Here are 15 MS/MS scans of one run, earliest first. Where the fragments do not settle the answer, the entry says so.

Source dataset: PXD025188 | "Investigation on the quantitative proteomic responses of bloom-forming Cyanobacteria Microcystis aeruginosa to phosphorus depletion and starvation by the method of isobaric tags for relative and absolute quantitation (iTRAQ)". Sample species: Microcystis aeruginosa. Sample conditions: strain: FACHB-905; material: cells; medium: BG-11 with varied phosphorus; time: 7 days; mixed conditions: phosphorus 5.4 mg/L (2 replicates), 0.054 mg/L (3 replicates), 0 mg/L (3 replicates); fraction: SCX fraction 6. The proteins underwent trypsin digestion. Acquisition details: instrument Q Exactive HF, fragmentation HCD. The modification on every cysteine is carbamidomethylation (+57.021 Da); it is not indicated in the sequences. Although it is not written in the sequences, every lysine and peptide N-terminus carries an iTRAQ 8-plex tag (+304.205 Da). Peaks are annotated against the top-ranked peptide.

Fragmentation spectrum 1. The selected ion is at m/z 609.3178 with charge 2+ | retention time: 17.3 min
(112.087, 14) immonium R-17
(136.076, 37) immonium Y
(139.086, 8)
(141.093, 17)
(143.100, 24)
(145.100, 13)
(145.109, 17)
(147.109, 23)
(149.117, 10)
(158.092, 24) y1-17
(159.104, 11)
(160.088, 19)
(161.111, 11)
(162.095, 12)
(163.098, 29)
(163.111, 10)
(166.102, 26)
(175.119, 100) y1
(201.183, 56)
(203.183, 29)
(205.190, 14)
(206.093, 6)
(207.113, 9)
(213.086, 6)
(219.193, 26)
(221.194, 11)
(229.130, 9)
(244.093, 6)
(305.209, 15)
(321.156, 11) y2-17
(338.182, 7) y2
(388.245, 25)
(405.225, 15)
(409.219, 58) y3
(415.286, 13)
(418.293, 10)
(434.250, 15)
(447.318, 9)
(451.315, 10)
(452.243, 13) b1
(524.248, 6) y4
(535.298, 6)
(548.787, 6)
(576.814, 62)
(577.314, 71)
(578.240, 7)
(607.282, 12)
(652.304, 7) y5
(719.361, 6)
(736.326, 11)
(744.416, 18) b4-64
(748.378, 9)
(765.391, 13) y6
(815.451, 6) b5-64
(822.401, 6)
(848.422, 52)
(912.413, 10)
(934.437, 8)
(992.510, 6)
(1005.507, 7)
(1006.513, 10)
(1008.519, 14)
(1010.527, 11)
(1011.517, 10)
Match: M[Oxidation]IQDAYR at M+1
Conf.: high, 99%
Bond coverage: 6 of 6 | Protein: T6SS Phospholipase effector Tle1-like catalytic domain-containing protein (MAE_60080, B0JJX6)

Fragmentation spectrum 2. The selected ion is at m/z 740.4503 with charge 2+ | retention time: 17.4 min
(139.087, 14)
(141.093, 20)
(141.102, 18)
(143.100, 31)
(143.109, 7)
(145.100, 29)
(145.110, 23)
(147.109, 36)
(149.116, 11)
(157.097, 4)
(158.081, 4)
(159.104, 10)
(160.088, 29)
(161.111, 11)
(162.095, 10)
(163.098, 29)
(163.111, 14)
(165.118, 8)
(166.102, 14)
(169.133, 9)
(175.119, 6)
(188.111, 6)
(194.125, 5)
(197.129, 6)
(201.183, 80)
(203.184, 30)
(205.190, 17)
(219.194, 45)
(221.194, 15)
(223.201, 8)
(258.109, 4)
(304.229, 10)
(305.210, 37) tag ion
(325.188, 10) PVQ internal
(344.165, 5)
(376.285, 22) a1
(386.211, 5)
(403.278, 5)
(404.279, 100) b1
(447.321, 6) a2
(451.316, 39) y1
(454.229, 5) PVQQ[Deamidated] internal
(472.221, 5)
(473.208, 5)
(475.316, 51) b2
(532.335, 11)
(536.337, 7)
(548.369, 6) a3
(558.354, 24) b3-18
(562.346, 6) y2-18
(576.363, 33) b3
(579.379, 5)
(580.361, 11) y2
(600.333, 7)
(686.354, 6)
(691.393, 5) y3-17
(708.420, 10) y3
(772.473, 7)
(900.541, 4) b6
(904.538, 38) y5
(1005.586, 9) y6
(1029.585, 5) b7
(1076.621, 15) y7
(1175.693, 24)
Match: VATPVQQ[Deamidated]K
Conf.: high, 98%
Mass error: -3.9 ppm | Bond coverage: 6 of 7 | Protein: Adenosylhomocysteinase (ahcY, B0JWW0)

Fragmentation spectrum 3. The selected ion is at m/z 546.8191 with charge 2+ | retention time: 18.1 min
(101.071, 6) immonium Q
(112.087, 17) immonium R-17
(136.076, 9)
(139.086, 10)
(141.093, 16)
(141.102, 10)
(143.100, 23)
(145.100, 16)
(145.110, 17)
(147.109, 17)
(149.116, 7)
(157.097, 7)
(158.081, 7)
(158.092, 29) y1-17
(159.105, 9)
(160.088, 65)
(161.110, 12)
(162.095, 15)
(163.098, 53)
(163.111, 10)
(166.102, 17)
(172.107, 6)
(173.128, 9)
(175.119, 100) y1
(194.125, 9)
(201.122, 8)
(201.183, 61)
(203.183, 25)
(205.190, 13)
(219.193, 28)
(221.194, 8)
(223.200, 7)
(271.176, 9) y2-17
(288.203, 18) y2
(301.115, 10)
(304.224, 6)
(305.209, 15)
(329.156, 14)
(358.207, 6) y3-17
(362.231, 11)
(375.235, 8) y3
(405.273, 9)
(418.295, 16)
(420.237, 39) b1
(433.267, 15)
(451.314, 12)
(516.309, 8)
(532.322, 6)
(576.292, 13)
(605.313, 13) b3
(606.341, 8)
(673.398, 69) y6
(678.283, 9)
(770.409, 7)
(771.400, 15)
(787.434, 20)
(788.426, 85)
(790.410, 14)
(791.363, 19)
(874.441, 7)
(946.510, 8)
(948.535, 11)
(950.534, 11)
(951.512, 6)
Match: N[Deamidated]GQLSLR
Conf.: high, 99%
Mass error: -0.5 ppm | Bond coverage: 5 of 6 | Protein: McnG protein (mcnG, B0JJX5)

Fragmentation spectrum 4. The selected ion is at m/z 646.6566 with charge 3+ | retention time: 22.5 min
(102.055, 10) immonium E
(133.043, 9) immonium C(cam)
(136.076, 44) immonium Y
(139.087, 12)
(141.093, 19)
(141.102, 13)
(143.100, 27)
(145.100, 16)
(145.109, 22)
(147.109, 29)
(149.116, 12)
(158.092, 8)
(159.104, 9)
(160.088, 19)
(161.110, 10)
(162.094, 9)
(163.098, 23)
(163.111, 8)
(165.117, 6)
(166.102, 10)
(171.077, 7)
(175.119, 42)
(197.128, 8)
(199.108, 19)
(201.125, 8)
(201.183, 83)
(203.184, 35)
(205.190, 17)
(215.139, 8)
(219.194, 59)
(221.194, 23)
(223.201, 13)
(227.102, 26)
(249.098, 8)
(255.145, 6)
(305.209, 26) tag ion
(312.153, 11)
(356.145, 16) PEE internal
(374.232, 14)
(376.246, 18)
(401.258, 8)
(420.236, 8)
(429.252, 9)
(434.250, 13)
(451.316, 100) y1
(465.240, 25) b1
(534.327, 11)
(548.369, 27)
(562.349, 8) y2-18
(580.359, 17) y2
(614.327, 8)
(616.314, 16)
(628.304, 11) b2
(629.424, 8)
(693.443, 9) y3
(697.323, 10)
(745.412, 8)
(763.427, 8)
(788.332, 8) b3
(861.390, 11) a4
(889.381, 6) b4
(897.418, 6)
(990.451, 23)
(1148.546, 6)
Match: CYCTPEELEK at M+1
Conf.: high, 99%
Bond coverage: 7 of 9 | Protein: Glutamate--tRNA ligase (gltX, B0JY53)

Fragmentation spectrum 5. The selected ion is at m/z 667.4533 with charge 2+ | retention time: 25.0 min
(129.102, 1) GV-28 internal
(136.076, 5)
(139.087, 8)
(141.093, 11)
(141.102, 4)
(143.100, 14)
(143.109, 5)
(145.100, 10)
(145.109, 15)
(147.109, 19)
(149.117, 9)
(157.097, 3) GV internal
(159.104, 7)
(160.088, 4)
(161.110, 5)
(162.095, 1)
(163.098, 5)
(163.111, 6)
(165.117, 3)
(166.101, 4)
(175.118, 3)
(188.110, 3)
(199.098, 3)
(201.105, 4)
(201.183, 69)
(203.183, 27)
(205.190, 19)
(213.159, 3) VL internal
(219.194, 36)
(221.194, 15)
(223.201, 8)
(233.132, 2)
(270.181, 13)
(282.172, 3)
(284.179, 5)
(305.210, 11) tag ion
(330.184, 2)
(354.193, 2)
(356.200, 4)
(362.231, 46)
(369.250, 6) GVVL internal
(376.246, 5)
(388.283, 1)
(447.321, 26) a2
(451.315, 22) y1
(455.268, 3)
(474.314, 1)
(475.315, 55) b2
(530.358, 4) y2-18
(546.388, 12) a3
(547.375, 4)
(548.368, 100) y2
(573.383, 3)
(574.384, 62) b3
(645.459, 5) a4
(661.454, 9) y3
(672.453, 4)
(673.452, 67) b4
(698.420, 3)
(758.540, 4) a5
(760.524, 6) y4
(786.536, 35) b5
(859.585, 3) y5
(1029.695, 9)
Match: LGVVLPK
Conf.: fairly high, 85%
Could also be: GLVVLPK (very low, 10%)
The order of two neighbouring residues is in doubt.
Mass error: -2.5 ppm | Bond coverage: 5 of 6 | Protein: Extracellular solute-binding protein (MAE_12980, B0JT76)

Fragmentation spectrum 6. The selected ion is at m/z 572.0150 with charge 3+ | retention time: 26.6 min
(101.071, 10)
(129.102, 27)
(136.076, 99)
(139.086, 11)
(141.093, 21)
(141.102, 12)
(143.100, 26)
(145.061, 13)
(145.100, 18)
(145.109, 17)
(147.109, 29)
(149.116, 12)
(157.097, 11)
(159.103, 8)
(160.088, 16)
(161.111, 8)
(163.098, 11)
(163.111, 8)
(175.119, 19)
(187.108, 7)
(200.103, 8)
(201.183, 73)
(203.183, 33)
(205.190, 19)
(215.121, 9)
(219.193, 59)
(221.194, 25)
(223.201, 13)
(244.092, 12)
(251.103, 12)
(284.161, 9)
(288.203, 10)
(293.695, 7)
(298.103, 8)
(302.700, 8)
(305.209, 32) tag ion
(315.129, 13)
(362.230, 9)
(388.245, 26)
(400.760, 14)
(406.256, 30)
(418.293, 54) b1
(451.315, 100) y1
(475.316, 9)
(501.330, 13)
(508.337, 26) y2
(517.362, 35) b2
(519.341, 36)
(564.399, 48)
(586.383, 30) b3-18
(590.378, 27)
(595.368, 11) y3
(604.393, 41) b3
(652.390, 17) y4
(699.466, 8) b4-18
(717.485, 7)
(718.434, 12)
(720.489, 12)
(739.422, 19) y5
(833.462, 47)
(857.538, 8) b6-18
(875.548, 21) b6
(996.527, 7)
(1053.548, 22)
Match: LVSITGVSGSGK at M+1
Conf.: high, 99%
Bond coverage: 9 of 11 | Protein: UvrABC system protein A (uvrA, B0JMD4)

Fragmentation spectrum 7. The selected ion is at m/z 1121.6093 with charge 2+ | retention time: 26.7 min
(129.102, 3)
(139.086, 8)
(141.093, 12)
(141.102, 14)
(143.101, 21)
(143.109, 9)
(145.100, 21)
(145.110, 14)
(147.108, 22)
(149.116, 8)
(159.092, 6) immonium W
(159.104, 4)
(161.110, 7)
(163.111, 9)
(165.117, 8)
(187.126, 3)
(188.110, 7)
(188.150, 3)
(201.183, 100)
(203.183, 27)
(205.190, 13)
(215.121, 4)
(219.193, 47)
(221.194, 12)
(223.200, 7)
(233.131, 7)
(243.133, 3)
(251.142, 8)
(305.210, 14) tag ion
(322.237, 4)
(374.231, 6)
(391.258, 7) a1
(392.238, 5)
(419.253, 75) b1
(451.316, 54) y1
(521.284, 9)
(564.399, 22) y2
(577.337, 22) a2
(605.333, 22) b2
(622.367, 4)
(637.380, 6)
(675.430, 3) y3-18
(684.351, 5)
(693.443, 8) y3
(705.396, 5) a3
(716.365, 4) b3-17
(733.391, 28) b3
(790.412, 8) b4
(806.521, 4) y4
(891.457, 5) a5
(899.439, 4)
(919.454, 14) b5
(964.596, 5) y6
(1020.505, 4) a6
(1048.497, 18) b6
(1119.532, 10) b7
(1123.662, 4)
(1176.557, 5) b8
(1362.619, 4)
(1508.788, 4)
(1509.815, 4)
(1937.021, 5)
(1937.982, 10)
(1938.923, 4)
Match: NWQGEEAGTGTLELK at M+1
Conf.: high, 99%
Bond coverage: 13 of 14 | Protein: Large ribosomal subunit protein uL4 (rplD, B0JI02)

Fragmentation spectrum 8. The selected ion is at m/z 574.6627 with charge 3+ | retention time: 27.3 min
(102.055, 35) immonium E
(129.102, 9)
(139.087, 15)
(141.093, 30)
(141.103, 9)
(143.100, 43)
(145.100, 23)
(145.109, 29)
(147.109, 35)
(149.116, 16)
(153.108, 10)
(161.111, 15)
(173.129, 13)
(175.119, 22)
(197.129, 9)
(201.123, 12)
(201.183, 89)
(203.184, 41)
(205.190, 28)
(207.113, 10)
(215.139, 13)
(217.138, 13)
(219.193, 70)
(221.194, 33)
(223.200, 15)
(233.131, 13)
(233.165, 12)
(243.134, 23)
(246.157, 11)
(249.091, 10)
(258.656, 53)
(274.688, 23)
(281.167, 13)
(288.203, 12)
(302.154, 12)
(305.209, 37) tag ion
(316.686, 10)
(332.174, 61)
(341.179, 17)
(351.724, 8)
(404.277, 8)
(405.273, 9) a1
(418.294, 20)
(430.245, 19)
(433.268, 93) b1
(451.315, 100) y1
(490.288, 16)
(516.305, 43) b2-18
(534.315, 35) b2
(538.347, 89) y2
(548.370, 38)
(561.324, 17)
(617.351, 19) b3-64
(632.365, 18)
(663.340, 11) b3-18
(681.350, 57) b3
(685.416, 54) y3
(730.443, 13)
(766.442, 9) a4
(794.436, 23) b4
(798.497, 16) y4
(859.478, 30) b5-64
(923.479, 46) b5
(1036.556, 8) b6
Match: QTM[Oxidation]LEIFSK at M+1
Conf.: high, 99%
Bond coverage: 8 of 8 | Protein: ATP-dependent Clp protease proteolytic subunit (clpP, B0JHX9)

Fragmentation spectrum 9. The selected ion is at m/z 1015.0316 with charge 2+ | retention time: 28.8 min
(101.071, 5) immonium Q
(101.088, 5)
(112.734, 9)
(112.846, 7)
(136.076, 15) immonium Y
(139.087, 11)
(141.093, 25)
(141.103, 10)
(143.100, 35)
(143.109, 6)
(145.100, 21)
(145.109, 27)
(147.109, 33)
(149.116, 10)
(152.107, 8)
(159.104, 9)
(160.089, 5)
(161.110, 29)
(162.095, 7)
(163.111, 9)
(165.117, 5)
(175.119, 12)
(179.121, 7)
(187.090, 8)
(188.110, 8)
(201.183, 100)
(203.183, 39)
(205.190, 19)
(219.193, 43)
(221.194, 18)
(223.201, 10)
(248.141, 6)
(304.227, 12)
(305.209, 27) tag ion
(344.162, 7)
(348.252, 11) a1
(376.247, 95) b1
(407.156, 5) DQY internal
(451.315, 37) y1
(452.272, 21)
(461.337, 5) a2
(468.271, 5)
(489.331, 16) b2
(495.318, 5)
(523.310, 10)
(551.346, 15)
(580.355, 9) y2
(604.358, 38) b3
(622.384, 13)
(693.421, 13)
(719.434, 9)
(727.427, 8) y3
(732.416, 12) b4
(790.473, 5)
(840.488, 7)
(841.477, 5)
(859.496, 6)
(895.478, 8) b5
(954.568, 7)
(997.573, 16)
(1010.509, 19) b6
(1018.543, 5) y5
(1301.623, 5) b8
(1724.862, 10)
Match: ALDQYDYQFEK at M+1
Conf.: high, 99%
Bond coverage: 9 of 10 | Protein: Nucleic acid-binding protein (nbp1, B0JPE8)

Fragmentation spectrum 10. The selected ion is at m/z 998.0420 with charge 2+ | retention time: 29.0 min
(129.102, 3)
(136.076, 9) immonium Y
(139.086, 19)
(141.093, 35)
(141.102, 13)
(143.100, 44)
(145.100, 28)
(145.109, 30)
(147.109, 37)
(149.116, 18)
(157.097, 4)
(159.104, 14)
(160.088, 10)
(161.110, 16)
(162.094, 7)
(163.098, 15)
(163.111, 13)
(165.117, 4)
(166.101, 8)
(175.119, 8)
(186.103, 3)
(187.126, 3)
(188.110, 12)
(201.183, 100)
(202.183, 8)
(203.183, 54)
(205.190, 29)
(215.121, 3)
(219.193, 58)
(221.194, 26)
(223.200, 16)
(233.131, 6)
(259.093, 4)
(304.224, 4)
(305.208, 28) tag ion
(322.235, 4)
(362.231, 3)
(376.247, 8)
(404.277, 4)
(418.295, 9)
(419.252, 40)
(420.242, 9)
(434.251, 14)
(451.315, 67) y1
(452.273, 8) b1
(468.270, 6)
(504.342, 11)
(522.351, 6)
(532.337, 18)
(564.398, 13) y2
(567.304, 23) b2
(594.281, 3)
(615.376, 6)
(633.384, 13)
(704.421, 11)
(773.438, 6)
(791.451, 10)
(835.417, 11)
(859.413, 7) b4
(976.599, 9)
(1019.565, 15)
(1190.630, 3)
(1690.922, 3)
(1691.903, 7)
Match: FDYEGATVENIK at M+1
Conf.: very low, 35%

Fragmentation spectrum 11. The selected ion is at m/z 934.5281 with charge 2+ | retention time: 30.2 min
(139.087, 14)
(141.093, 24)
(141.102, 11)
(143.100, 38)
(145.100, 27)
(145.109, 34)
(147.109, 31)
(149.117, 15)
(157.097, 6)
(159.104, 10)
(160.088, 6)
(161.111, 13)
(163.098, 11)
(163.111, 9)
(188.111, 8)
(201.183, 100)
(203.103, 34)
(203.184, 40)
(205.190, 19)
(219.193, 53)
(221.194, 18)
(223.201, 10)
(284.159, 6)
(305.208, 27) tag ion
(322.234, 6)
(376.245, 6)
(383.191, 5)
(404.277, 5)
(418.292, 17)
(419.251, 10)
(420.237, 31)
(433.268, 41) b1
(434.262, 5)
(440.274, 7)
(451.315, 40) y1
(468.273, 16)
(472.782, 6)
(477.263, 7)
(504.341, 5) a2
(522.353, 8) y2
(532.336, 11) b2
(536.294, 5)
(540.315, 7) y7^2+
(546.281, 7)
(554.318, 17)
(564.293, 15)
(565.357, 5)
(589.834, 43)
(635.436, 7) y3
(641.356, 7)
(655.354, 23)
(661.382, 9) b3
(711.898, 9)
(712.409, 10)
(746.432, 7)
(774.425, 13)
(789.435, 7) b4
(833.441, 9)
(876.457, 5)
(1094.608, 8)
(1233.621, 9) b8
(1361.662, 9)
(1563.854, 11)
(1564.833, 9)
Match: QVQ[Deamidated]QSIEDIAK
Conf.: fairly high, 85%
Could also be: QVQQ[Deamidated]SIEDIAK (very low, 5%)
Positional isomers that this scan does not fully resolve.
Mass error: -5.1 ppm | Bond coverage: 7 of 10 | Protein: peptidylprolyl isomerase (MAE_13090, B0JTU3)

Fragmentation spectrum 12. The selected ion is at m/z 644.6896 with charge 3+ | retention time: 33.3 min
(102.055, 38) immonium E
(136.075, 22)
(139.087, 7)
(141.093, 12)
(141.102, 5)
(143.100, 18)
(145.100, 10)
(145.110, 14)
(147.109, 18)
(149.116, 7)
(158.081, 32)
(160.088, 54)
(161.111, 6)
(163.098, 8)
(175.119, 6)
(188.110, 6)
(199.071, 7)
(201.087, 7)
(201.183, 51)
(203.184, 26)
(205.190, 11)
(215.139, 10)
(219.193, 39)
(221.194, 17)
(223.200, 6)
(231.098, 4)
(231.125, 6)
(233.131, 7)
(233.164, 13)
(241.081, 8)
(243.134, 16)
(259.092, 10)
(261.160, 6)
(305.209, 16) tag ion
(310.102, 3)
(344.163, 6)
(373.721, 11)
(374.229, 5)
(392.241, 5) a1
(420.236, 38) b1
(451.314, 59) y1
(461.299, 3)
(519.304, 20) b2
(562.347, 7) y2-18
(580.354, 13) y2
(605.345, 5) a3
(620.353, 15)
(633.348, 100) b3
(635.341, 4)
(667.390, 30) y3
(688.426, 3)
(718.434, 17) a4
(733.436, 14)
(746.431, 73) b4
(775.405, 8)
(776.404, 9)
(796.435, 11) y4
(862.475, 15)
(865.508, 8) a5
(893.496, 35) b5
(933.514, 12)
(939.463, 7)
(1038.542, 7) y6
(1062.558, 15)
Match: DVNLFLEESEK at M+1
Conf.: high, 99%
Bond coverage: 9 of 10 | Protein: 3-hydroxyacid dehydrogenase (MAE_06400, B0JPF1)

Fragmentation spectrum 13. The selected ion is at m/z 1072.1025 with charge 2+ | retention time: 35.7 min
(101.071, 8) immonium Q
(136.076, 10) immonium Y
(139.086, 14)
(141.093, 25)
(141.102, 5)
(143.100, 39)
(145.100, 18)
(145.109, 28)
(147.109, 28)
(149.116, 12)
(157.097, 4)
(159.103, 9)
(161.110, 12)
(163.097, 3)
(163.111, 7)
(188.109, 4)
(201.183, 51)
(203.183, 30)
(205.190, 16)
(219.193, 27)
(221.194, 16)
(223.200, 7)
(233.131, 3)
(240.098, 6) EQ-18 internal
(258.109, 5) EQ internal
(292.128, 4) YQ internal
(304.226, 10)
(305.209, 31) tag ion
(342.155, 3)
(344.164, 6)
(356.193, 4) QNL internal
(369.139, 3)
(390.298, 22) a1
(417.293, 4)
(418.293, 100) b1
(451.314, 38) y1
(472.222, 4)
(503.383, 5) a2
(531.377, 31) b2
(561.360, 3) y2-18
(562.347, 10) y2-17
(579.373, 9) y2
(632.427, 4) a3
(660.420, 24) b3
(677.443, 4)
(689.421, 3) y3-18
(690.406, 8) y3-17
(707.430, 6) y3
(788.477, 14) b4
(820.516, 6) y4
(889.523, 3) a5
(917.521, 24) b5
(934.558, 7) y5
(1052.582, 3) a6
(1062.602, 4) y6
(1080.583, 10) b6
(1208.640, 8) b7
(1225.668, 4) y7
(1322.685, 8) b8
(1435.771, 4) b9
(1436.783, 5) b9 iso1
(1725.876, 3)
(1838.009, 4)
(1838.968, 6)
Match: ILEQEYQNLQQK at M+1
Conf.: high, 99%
Bond coverage: 11 of 11 | Protein: HTH cro/C1-type domain-containing protein (MAE_40200, B0JQX3)

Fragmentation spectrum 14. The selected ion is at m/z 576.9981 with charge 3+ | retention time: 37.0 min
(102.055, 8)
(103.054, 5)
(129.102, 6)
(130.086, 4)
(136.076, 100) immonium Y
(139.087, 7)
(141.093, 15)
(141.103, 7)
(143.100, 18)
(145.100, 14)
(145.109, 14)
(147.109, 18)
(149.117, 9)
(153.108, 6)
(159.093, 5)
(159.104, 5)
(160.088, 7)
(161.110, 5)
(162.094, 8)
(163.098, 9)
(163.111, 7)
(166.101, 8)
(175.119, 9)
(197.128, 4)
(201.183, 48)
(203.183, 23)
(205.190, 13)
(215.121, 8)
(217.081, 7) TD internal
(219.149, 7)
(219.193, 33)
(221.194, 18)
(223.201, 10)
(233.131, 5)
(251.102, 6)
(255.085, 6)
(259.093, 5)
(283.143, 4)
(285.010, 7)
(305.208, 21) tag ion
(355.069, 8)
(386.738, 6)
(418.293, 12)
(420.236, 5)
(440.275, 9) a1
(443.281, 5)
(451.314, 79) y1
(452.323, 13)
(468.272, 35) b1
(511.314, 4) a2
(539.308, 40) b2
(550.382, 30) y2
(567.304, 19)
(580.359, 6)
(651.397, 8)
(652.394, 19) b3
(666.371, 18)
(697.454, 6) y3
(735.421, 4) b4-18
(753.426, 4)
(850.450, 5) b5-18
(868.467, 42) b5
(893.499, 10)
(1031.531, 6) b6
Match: YALTDYFVK at M+1
Conf.: high, 99%
Bond coverage: 7 of 8 | Protein: magnesium chelatase (chlH, B0JKC5)

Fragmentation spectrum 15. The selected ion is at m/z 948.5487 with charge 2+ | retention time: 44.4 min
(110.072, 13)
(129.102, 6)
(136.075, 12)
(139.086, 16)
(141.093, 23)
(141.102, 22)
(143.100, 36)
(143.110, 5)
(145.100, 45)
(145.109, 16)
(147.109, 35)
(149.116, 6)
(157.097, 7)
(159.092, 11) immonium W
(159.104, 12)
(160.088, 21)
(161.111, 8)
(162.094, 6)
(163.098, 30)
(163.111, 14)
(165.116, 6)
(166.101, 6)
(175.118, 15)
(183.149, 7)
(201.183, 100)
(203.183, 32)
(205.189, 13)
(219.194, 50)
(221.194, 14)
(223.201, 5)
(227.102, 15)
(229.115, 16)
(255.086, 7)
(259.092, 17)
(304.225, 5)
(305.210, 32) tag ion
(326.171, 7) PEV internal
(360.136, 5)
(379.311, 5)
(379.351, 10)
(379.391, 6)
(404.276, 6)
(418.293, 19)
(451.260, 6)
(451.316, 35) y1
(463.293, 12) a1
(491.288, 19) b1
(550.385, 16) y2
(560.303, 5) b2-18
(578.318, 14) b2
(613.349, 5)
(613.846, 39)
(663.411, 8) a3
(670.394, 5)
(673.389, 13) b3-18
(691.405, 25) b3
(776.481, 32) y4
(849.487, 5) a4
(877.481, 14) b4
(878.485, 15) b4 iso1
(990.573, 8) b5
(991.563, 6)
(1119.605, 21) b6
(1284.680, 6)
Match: WSLWLEPEVK at M+1
Conf.: high, 99%
Bond coverage: 8 of 9 | Protein: UDP-N-acetylenolpyruvoylglucosamine reductase (murB, B0JHH6)